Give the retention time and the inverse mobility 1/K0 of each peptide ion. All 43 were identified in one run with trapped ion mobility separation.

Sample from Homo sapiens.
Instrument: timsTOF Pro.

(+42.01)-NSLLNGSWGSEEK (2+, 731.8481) RT 47.7 min; 1/K0 = 0.982
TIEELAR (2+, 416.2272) RT 29.5 min; 1/K0 = 0.763
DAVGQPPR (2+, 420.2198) RT 17.9 min; 1/K0 = 0.776
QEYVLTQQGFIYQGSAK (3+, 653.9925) RT 61.7 min; 1/K0 = 0.955
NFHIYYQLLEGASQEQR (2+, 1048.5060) RT 68.8 min; 1/K0 = 1.208
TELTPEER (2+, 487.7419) RT 22.9 min; 1/K0 = 0.822
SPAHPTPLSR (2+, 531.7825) RT 17.8 min; 1/K0 = 0.864
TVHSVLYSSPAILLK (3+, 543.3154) RT 63.3 min; 1/K0 = 0.882
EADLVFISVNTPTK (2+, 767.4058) RT 70.5 min; 1/K0 = 1.026
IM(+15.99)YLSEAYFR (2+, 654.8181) RT 62.0 min; 1/K0 = 0.972
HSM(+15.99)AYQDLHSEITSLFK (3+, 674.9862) RT 66.4 min; 1/K0 = 0.916
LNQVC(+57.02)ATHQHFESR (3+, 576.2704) RT 21.9 min; 1/K0 = 0.870
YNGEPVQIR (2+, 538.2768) RT 32.8 min; 1/K0 = 0.870
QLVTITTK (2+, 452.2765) RT 35.1 min; 1/K0 = 0.812
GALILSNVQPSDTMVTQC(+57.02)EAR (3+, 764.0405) RT 66.2 min; 1/K0 = 1.042
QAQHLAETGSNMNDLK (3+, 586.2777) RT 29.8 min; 1/K0 = 0.881
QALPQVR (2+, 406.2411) RT 27.9 min; 1/K0 = 0.763
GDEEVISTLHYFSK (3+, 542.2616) RT 62.8 min; 1/K0 = 0.865
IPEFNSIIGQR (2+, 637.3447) RT 62.9 min; 1/K0 = 0.934
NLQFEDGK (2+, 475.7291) RT 28.9 min; 1/K0 = 0.803
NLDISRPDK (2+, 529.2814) RT 25.6 min; 1/K0 = 0.855
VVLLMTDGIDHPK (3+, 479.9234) RT 53.7 min; 1/K0 = 0.768
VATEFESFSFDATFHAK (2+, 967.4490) RT 70.8 min; 1/K0 = 1.195
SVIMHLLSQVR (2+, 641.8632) RT 62.9 min; 1/K0 = 0.967
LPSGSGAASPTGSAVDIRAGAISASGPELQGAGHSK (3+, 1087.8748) RT 59.6 min; 1/K0 = 1.228
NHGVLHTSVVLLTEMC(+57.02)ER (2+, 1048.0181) RT 59.4 min; 1/K0 = 1.224
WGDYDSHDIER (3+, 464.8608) RT 35.0 min; 1/K0 = 0.785
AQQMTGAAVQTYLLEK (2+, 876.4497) RT 60.5 min; 1/K0 = 1.099
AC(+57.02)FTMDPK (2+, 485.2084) RT 33.1 min; 1/K0 = 0.830
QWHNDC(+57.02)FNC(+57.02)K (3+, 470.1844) RT 24.4 min; 1/K0 = 0.776
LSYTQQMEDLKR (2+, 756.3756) RT 40.3 min; 1/K0 = 1.054
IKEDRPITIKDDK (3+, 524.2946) RT 20.8 min; 1/K0 = 0.810
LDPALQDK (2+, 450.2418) RT 27.0 min; 1/K0 = 0.797
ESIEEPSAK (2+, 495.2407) RT 22.3 min; 1/K0 = 0.833
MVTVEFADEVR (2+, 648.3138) RT 58.1 min; 1/K0 = 0.927
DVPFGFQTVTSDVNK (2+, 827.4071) RT 70.7 min; 1/K0 = 1.072
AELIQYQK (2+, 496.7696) RT 32.7 min; 1/K0 = 0.844
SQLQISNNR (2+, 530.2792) RT 22.3 min; 1/K0 = 0.857
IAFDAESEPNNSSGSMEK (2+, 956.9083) RT 41.5 min; 1/K0 = 1.117
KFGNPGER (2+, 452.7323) RT 1.9 min; 1/K0 = 0.798
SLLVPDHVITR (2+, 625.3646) RT 49.9 min; 1/K0 = 0.958
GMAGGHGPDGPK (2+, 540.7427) RT 9.7 min; 1/K0 = 0.871
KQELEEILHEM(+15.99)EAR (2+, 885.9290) RT 42.4 min; 1/K0 = 1.086